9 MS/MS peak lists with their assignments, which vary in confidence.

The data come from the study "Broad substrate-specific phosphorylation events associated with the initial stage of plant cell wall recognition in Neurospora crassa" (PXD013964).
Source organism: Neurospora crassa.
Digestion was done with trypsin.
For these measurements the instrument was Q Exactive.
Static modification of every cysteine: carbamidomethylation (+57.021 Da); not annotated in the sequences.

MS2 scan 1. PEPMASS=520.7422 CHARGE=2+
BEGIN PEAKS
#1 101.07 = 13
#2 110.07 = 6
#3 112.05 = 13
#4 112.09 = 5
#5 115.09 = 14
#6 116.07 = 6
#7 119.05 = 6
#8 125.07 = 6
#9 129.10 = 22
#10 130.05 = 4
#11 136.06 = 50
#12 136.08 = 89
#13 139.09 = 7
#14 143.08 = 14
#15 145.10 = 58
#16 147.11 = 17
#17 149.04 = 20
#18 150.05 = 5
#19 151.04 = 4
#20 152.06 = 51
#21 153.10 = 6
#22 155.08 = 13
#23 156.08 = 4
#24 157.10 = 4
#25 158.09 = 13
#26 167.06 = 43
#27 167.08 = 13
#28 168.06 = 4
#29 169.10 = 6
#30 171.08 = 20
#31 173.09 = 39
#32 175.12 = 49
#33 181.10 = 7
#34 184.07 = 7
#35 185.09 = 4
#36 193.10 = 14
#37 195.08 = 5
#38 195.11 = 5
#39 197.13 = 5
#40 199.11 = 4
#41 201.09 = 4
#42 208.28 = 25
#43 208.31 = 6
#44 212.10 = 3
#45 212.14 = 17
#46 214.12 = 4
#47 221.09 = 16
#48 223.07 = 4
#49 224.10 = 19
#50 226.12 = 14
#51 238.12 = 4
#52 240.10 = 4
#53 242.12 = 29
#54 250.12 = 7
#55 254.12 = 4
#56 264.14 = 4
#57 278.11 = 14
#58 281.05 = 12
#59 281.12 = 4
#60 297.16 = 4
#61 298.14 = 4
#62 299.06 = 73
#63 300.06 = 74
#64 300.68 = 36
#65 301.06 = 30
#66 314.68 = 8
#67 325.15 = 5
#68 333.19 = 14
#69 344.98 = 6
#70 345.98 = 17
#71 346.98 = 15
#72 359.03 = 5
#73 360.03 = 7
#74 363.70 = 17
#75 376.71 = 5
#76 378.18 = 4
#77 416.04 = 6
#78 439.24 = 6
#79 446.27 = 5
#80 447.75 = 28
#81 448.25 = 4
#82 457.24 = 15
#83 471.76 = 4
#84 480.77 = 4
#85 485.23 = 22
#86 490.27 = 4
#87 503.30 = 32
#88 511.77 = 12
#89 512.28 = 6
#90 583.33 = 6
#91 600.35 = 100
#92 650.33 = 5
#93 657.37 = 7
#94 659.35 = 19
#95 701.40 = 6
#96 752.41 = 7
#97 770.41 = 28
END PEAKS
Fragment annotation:
112.09  R-NH3 immonium
145.10  a2
155.08  b2-H2O
158.09  y1-NH3
173.09  b2
175.12  y1
242.12  b3-H3PO4
300.68  y6++
333.19  y3
446.27  y4
471.76  prec-H3PO4++
503.30  y5
583.33  y6-NH3
600.35  y6
701.40  y7
770.41  y8-H3PO4
Peptide candidates:
1. TAS[Phospho]TPGLSAR	highly likely
Bonds covered: 7 of 9

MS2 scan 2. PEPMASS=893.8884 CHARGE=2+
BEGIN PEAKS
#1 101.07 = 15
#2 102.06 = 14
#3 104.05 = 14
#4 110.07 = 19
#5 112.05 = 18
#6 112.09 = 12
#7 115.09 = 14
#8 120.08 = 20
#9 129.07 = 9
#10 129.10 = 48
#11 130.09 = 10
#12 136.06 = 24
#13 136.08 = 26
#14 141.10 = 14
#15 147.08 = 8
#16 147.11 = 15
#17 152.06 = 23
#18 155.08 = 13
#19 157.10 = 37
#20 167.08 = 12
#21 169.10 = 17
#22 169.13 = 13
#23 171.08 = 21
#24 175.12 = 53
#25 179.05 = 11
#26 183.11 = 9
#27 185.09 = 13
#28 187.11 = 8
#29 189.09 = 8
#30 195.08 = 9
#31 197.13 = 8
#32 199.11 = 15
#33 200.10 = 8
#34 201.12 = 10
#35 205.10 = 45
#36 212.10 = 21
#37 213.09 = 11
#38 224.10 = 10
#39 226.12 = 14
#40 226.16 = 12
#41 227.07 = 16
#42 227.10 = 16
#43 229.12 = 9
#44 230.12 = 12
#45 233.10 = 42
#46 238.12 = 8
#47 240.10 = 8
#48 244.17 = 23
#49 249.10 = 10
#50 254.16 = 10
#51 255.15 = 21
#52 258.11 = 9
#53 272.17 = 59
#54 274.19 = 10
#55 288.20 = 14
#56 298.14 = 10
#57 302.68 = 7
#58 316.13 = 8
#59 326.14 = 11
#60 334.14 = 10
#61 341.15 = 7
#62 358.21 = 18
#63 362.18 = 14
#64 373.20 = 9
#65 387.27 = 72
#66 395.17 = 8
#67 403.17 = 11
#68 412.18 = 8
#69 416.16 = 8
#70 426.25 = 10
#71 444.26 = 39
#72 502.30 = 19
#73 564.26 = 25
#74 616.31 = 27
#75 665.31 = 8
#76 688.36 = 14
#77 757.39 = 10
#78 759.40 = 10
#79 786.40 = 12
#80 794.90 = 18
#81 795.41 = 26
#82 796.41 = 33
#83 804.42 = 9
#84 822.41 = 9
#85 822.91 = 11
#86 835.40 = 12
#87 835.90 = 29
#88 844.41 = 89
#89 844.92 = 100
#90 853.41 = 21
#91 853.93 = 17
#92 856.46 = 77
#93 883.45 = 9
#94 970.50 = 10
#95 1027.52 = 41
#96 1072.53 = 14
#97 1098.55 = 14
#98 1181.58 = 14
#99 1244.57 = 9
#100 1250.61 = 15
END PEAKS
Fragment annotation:
104.05  M immonium
112.09  R-NH3 immonium
205.10  a2
233.10  b2
258.11  internal AAD
274.19  y2
316.13  b3-H2O
334.14  b3
387.27  y3
403.17  b4-H2O
502.30  y4
688.36  y6
759.40  y7
856.46  y8
970.50  y9
1027.52  y10
1098.55  y11
1181.58  y12-H3PO4
Peptide candidates:
1. TMTSST[Phospho]AGNPAADDLRV	about even
2. TMTS[Phospho]STAGNPAADDLRV	less likely
3. TMTSS[Phospho]TAGNPAADDLRV	less likely

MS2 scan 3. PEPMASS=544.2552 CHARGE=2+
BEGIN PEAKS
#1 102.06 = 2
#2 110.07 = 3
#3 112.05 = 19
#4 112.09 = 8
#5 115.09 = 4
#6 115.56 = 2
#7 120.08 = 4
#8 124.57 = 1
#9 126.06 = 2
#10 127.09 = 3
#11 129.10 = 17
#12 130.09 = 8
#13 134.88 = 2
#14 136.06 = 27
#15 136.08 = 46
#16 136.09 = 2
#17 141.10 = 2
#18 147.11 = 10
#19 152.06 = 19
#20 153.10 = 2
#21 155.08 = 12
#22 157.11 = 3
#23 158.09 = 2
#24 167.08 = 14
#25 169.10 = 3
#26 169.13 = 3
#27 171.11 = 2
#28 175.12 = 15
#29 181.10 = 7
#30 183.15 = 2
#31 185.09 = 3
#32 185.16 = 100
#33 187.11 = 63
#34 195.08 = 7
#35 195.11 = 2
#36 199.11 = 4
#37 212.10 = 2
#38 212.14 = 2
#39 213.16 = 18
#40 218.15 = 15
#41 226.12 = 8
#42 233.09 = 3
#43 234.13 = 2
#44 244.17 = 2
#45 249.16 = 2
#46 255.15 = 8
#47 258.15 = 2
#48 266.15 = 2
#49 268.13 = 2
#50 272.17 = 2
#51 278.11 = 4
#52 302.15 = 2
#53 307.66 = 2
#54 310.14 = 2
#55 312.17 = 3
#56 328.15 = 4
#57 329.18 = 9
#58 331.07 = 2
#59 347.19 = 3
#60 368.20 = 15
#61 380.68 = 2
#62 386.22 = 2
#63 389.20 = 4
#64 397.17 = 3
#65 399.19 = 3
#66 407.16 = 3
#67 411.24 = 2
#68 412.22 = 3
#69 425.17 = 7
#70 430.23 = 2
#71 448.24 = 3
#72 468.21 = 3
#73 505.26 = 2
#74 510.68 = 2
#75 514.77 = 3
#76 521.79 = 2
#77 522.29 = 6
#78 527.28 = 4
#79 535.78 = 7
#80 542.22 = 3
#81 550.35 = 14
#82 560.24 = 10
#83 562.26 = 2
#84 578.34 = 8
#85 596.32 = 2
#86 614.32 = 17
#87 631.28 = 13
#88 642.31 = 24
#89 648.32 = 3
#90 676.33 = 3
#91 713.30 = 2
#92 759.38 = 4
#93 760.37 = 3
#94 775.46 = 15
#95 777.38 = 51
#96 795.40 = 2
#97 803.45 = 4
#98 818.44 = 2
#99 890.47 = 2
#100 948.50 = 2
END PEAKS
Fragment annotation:
102.06  E immonium
129.10  y1-H2O
130.09  y1-NH3
136.08  Y immonium
147.11  y1
185.16  a2
213.16  b2
218.15  y2
307.66  y6-H3PO4++
310.14  internal PTE-H2O
328.15  internal PTE
329.18  y3-H2O
347.19  y3
389.20  y7-H3PO4++
399.19  internal PTEA
430.23  y4-H2O
448.24  y4
527.28  y5-H2O
614.32  y6-H3PO4
777.38  y7-H3PO4
890.47  y8-H3PO4
Peptide candidates:
1. VIYS[Phospho]PTEAK	highly likely
Bonds covered: 5 of 8

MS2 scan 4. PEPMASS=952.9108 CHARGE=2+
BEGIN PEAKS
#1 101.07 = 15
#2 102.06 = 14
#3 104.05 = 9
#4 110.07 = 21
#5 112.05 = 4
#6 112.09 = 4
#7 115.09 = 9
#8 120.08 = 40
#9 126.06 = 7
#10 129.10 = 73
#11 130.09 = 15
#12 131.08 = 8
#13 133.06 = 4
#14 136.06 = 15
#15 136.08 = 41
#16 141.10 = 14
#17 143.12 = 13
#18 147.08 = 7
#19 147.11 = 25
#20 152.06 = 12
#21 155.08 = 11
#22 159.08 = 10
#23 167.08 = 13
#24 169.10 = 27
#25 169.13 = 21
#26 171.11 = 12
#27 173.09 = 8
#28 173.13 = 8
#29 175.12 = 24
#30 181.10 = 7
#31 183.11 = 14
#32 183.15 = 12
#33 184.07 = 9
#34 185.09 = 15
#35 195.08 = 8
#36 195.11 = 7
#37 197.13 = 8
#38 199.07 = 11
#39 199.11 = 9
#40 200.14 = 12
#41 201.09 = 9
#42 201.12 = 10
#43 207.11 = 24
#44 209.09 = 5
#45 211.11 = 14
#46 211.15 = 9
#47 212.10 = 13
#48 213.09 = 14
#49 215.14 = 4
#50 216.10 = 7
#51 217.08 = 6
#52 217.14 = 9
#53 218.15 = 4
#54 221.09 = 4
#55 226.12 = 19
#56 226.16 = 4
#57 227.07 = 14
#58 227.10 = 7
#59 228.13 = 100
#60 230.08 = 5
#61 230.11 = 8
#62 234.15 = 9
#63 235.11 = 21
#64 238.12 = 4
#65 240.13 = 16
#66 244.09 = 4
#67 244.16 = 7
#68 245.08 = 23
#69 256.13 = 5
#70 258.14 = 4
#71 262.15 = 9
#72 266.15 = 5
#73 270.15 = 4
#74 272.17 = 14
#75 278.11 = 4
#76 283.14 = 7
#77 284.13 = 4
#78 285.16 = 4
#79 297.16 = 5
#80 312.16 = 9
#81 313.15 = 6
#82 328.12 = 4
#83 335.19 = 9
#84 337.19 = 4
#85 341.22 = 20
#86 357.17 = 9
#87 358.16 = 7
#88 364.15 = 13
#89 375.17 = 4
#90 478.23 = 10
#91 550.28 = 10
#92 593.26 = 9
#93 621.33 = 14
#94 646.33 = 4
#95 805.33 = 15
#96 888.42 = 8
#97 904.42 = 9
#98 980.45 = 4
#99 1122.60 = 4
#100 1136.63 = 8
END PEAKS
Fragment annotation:
104.05  M immonium
129.10  y1-H2O
130.09  y1-NH3
147.11  y1
200.14  a2
211.11  b2-NH3
228.13  b2
234.15  y2
335.19  y3
341.22  b3
550.28  y5
621.33  y6
Peptide candidates:
1. LNIMGDS[Phospho]MDNLANTTSK	highly likely
Bonds covered: 7 of 16

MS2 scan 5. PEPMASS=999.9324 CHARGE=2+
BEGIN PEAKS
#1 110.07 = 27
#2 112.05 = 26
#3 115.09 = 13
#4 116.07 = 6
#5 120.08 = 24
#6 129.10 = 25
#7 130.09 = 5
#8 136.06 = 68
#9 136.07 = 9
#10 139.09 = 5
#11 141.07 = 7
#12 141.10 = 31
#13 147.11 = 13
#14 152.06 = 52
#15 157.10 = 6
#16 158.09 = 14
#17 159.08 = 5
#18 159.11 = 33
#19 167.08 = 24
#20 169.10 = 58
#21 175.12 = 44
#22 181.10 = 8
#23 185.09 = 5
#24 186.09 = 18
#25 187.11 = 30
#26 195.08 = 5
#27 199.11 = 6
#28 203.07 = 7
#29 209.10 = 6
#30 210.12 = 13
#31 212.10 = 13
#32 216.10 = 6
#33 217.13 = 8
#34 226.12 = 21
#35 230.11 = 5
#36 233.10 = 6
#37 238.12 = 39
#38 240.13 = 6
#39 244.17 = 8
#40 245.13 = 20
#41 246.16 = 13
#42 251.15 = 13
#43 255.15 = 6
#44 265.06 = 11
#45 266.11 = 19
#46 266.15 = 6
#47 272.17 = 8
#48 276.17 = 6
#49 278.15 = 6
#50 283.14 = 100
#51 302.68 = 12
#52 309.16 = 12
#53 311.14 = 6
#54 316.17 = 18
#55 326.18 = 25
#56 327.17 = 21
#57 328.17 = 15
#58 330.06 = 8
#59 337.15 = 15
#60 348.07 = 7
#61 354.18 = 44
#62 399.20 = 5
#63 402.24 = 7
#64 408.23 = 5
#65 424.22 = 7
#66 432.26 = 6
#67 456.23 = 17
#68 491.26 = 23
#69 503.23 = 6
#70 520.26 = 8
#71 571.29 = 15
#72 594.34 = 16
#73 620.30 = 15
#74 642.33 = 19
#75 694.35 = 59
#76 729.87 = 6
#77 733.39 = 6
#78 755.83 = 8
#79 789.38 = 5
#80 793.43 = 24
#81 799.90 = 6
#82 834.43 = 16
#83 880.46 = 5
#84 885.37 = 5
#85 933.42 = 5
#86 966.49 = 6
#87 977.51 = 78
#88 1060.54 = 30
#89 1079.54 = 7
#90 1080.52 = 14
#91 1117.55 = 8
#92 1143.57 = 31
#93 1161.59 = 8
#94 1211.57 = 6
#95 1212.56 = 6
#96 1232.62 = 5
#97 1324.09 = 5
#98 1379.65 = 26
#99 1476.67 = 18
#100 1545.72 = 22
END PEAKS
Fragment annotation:
120.08  F immonium
136.07  Y immonium
158.09  y1-NH3
159.11  a2
169.10  b2-H2O
175.12  y1
187.11  b2
226.12  b3-H2O
246.16  y2
316.17  internal PFA
327.17  b4-H3PO4
424.22  b5-H3PO4
432.26  y4
571.29  b6-H3PO4
642.33  b7-H3PO4
793.43  y7
880.46  y8
977.51  y9
1060.54  y10-H3PO4
1161.59  y11-H3PO4
1232.62  y12-H3PO4
Peptide candidates:
1. SVGT[Phospho]PFATT[Phospho]PSPTYSVAR	about even
2. S[Phospho]VGTPFATT[Phospho]PSPTYSVAR	about even

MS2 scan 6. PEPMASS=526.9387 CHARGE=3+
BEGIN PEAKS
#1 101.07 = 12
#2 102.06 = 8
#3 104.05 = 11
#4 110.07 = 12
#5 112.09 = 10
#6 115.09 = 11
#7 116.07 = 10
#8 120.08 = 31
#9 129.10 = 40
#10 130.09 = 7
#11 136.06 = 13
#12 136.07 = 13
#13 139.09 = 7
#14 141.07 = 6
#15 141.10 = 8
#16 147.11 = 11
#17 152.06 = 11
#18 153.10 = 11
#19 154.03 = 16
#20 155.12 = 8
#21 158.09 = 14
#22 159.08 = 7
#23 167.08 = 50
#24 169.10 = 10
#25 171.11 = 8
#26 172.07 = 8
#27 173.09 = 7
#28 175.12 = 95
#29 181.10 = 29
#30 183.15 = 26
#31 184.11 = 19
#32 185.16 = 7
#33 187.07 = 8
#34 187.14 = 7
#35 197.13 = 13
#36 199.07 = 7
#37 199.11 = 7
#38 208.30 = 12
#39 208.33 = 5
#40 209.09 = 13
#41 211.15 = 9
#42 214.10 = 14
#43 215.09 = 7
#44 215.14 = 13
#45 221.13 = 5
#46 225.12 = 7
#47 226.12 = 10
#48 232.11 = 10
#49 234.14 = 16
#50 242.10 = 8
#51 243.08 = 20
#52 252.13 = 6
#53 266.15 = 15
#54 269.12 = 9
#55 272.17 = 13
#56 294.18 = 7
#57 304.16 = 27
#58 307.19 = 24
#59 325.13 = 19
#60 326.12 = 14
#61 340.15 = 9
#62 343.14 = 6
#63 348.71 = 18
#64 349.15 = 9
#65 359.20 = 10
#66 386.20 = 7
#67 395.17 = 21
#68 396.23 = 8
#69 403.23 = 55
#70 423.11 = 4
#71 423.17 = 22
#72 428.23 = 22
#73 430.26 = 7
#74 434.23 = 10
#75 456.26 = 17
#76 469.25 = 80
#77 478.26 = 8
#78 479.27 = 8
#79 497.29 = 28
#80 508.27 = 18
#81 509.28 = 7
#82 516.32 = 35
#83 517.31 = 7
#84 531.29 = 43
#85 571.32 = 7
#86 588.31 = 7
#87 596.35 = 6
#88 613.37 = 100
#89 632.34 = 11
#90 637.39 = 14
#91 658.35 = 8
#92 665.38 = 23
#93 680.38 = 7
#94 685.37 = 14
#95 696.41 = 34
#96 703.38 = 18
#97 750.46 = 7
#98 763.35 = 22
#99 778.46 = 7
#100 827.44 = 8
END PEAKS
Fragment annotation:
112.09  R-NH3 immonium
158.09  y1-NH3
175.12  y1
266.15  y5++
396.23  b4-H2O
434.23  y4
497.29  b5-H3PO4
531.29  y5
632.34  y6
665.38  b7-H3PO4
685.37  y7-H2O
703.38  y7
763.35  b7
778.46  b8-H3PO4
Peptide candidates:
1. RAVST[Phospho]PAIATPTSAR	about even
2. RAVS[Phospho]TPAIATPTSAR	less likely

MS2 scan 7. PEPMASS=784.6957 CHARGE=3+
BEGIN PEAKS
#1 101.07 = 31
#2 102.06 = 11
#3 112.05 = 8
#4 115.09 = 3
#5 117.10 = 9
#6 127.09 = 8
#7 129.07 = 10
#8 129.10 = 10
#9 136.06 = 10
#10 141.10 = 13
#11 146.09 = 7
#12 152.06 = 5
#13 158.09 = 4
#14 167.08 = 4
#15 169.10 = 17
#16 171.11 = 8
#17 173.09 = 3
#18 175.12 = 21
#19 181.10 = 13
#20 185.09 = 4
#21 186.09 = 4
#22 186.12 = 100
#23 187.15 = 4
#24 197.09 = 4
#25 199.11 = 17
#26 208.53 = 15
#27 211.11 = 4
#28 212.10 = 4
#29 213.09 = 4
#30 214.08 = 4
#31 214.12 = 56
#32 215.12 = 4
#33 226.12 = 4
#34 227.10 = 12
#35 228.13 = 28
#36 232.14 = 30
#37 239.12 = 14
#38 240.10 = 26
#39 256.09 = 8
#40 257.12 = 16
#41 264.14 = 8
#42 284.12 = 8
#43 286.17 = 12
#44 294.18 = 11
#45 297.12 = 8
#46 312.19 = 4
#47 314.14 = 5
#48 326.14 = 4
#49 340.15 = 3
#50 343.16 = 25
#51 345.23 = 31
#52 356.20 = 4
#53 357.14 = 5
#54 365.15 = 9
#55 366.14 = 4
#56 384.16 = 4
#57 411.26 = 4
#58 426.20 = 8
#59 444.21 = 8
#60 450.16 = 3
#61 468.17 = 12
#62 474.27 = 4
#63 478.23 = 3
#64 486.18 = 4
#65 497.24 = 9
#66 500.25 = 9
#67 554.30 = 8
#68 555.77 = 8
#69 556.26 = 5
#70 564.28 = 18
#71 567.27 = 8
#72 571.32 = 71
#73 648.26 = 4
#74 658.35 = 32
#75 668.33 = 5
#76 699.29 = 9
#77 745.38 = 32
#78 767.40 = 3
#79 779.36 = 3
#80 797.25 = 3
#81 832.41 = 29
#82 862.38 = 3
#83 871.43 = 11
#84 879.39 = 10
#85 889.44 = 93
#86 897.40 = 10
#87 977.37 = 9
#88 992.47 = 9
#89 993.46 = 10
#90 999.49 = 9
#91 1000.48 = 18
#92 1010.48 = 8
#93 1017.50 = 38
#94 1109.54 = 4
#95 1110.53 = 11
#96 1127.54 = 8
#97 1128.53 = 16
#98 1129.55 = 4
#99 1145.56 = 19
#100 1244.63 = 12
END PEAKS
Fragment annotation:
101.07  Q immonium
102.06  E immonium
158.09  y1-NH3
167.08  internal SP-H2O
171.11  internal LG
173.09  internal TA
175.12  y1
181.10  internal PT-H2O
185.09  internal SP
186.09  internal QG
186.12  a2
197.09  b2-NH3
199.11  internal PT
213.09  internal DP
214.12  b2
227.10  internal PE
228.13  internal VQ
232.14  y2
257.12  internal QQ
286.17  y5++
294.18  internal PTI-H2O
312.19  internal PTI
326.14  b3-NH3
343.16  b3
345.23  y3
411.26  internal PTIV
426.20  b4-H2O
444.21  b4
474.27  y4
497.24  b5-H2O
500.25  y10-H2O++
554.30  y5-NH3
564.28  y11-H2O++
571.32  y5
658.35  y6
699.29  b7-H3PO4
745.38  y7
832.41  y8
871.43  y9-H2O
889.44  y9
897.40  b9-H3PO4
999.49  y10-H2O
1000.48  y10-NH3
1010.48  b10-H3PO4
1017.50  y10
1109.54  b11-H3PO4
1127.54  y11-H2O
1128.53  y11-NH3
1145.56  y11
1244.63  y12
Peptide candidates:
1. NVETAS[Phospho]DPTIVQQGSSSPELGR	highly likely
2. NVETASDPT[Phospho]IVQQGSSSPELGR	less likely
Bonds covered: 15 of 21

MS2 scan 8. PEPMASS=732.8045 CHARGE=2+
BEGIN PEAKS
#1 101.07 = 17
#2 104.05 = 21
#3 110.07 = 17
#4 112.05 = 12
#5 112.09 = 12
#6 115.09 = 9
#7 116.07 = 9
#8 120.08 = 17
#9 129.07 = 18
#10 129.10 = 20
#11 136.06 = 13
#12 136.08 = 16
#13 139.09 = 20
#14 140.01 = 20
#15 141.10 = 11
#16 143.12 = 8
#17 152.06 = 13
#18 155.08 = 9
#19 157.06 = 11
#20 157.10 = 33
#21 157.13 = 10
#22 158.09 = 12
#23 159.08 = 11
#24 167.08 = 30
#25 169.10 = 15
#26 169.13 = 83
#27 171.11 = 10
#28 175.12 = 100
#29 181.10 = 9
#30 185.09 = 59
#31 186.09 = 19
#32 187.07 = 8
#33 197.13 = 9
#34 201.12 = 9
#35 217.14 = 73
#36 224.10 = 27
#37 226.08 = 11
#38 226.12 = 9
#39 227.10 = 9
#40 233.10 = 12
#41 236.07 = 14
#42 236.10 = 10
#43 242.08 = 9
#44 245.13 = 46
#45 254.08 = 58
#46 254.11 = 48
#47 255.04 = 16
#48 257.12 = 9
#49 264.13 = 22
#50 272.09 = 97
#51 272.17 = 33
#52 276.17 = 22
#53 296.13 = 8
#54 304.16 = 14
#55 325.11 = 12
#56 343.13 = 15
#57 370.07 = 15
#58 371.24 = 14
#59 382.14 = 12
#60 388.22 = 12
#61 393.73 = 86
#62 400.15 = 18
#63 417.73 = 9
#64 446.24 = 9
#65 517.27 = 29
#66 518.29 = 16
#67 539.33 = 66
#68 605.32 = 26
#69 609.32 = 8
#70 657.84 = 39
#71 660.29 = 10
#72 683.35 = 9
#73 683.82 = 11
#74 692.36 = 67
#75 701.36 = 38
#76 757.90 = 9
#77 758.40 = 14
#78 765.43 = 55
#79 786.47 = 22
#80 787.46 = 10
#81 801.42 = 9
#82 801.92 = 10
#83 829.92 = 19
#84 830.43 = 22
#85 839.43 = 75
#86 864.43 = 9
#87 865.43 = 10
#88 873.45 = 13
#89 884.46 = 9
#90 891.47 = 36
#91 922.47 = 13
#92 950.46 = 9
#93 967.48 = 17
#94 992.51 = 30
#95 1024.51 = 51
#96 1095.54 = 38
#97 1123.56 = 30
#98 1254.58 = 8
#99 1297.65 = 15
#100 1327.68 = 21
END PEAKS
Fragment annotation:
101.07  Q immonium
112.09  R-NH3 immonium
120.08  F immonium
157.06  b2-H3PO4
158.09  y1-NH3
175.12  y1
255.04  b2
257.12  internal AGQ
272.09  b3-H3PO4
304.16  y2
343.13  b4-H3PO4
370.07  b3
400.15  b5-H3PO4
518.29  y4
605.32  y5
683.82  prec-H3PO4++
692.36  y6
839.43  y7
950.46  y8-NH3
967.48  y8
1024.51  y9
1095.54  y10
Peptide candidates:
1. SS[Phospho]DAGQFSSTLER	more likely than not
2. S[Phospho]SDAGQFSSTLER	less likely

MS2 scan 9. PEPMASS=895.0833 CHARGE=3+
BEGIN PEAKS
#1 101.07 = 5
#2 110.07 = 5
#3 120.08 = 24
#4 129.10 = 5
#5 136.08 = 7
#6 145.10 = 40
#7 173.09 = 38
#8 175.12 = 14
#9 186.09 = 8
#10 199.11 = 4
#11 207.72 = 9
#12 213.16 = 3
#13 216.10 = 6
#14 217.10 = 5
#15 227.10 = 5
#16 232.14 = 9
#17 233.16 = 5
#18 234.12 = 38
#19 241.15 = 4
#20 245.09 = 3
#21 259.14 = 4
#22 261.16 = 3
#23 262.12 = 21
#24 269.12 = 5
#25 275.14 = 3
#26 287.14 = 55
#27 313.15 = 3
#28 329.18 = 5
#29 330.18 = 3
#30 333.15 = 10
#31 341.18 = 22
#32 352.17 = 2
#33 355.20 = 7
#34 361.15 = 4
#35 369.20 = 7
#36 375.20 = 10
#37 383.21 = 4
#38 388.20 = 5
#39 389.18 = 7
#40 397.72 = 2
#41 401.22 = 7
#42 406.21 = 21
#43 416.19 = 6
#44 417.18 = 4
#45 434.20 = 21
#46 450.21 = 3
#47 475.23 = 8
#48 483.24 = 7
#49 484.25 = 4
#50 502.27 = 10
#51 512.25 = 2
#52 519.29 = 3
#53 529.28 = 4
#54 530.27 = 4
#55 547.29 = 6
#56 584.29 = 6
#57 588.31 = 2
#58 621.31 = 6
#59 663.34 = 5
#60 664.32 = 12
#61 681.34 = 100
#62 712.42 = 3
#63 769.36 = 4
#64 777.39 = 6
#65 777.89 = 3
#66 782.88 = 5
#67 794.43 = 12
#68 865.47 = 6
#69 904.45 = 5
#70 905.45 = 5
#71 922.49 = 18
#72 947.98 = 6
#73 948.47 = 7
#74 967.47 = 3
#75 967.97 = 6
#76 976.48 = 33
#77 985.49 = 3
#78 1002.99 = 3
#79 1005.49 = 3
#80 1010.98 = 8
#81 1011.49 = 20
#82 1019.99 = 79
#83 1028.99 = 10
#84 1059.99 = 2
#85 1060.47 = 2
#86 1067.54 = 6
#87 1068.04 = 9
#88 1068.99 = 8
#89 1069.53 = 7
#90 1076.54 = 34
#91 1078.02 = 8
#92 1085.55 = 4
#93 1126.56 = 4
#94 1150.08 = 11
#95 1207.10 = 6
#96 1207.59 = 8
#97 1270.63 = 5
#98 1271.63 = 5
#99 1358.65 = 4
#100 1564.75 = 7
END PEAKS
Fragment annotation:
101.07  Q immonium
110.07  H immonium
120.08  F immonium
145.10  a2
173.09  b2
175.12  y1
186.09  internal AN
199.11  internal PT
216.10  internal TN
232.14  y2
233.16  internal FL-CO
234.12  internal NF-CO
259.14  a3
261.16  internal FL
262.12  internal NF
269.12  b3-H2O
287.14  b3
313.15  internal PTN
333.15  internal ANF
341.18  y6++
352.17  y3-NH3
369.20  y3
375.20  internal NFL
388.20  internal GSSR
397.72  y7++
406.21  a4
416.19  b4-H2O
417.18  b4-NH3
434.20  b4
450.21  internal PTNH
483.24  y4
519.29  a5
529.28  b5-H2O
530.27  b5-NH3
547.29  b5
584.29  y5
663.34  y6-H2O
664.32  y6-NH3
681.34  y6
777.39  y7-NH3
782.88  y16-H3PO4++
794.43  y7
865.47  y8
904.45  y18-H3PO4++
905.45  y9-NH3
922.49  y9
947.98  y19-H3PO4++
976.48  y20-H3PO4++
1019.99  y21-H3PO4++
1059.99  y21-H2O++
1060.47  y21-NH3++
1068.99  y21++
1076.54  y22-H3PO4++
1150.08  y23-H3PO4++
1207.10  y24-H3PO4++
1270.63  y13
1271.63  y13 iso1
1564.75  y16-H3PO4
Peptide candidates:
1. TANFLSGSSRPQS[Phospho]SGGFGAIPTNHGR	highly likely
2. TANFLSGSS[Phospho]RPQSSGGFGAIPTNHGR	less likely
Bonds covered: 14 of 25